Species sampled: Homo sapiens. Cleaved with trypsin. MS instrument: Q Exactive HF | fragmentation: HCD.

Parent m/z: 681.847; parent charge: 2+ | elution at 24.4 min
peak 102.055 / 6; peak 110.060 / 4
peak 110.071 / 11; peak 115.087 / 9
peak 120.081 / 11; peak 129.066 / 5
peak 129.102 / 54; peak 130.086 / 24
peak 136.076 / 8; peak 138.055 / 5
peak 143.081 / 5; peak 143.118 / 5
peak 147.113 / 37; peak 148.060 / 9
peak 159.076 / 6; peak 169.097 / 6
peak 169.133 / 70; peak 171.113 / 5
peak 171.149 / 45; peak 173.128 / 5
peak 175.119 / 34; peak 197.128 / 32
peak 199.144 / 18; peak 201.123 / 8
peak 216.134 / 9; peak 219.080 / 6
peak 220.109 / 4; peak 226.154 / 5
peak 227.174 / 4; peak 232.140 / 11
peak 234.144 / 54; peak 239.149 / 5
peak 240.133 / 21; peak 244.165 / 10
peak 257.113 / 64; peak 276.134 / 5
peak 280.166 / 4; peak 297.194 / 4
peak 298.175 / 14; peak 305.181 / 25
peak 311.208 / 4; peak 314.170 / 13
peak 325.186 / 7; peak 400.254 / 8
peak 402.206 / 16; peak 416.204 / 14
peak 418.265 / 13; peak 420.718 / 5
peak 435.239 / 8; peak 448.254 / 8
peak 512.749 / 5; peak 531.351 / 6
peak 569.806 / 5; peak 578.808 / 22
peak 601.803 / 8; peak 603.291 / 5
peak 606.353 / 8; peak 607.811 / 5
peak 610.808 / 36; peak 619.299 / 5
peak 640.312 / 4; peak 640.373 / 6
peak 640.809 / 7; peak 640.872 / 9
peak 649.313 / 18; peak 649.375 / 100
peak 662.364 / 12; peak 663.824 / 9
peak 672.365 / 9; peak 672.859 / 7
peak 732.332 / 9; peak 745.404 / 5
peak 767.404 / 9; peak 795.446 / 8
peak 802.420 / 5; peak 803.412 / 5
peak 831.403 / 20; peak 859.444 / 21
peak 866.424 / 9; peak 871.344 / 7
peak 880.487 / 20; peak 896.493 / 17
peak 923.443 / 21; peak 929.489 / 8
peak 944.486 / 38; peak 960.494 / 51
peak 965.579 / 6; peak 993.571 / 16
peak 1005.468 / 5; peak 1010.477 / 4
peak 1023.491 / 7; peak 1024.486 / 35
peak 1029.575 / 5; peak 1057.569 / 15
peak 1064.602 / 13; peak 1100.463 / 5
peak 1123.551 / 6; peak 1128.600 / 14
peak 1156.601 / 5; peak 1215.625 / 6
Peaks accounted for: 175.119 -> y1, 435.239 -> y3, 662.364 -> y6, 866.424 -> y8, 923.443 -> y9, 1024.486 -> y10, 512.749 -> y10++, 1123.551 -> y11, 610.808 -> y12++, 143.081 -> b2, 240.133 -> b3, 745.404 -> y7-CH4SO, 802.420 -> y8-CH4SO, 859.444 -> y9-CH4SO, 960.494 -> y10-CH4SO, 578.808 -> y12-CH4SO++, 601.803 -> y12-H2O++, 115.087 -> a2
Suggested sequence: AAPVTGGM[+15.9949]GAVLM[+15.9949]R
Conf.: high
Modified residues: oxidation on M8 and oxidation on M13; Elemental formula: C56H99N17O18S2; Calculated monoisotopic mass: 1361.6795 Da; Precursor neutral mass: 1361.679 Da; Order taken from the database: G7-M8, G9-V11, L12-M13